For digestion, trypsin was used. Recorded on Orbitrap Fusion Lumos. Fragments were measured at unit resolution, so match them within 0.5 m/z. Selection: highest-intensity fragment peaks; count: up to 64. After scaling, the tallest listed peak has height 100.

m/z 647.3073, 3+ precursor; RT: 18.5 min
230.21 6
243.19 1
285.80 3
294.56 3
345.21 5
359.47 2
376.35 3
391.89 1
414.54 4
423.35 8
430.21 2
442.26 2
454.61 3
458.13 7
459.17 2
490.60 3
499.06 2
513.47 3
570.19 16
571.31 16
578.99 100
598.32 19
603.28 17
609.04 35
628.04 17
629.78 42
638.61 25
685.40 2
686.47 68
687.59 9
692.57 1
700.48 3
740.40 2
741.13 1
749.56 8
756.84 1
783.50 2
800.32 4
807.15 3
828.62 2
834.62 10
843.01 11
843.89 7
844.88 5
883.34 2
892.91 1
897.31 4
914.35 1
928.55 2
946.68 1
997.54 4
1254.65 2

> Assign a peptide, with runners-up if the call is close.
* (+229.16)-DLLDNQS(+79.97)QEEQRR (confidence 0.99)

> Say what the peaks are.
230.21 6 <y3++>
243.19 1 <?>
285.80 3 <?>
294.56 3 <y4++>
345.21 5 <b1>
359.47 2 <?>
376.35 3 <?>
391.89 1 <?>
414.54 4 <?>
423.35 8 <y6++>
430.21 2 <?>
442.26 2 <?>
454.61 3 <?>
458.13 7 <?>
459.17 2 <?>
490.60 3 <?>
499.06 2 <?>
513.47 3 <?>
570.19 16 <y4-H2O>
571.31 16 <?>
578.99 100 <y9-H3PO4++>
598.32 19 <?>
603.28 17 <b8-H2O++>
609.04 35 <?>
628.04 17 <y9++ or b9-H3PO4++>
629.78 42 <?>
638.61 25 <?>
685.40 2 <y10++>
686.47 68 <b4>
687.59 9 <b4 iso1>
692.57 1 <?>
700.48 3 <?>
740.40 2 <?>
741.13 1 <?>
749.56 8 <y12-H3PO4++>
756.84 1 <?>
783.50 2 <?>
800.32 4 <b5>
807.15 3 <?>
828.62 2 <?>
834.62 10 <b12-H3PO4++>
843.01 11 <?>
843.89 7 <?>
844.88 5 <?>
883.34 2 <?>
892.91 1 <?>
897.31 4 <?>
914.35 1 <y7-H3PO4>
928.55 2 <b6>
946.68 1 <?>
997.54 4 <b7-H3PO4>
1254.65 2 <?>